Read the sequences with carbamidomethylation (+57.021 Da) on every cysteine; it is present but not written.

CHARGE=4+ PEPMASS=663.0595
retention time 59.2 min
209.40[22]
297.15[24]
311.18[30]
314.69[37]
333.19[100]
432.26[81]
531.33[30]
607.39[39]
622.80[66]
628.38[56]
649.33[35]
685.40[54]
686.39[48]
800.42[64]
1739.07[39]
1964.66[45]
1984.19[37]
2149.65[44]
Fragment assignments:
314.69  y6++
333.19  y3
432.26  y4
531.33  y5
628.38  y6
685.40  y7
Leading candidate: EAPRNMVHPNVICDGCNGPVVGTR, probability 0.60; else other, probability 0.40

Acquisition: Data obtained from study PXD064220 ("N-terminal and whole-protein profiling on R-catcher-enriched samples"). This one is from Homo sapiens. Recorded for this sample: material: cell line lysate, R-catcher-enriched proteins; treatment: R-catcher pull-down (N-terminal arginylation binder); extract: whole-protein tryptic digest, high-pH RPLC fractionated; fraction: high-pH fraction 04. The enzyme used for digestion was trypsin. Instrument and fragmentation method: Q Exactive, HCD.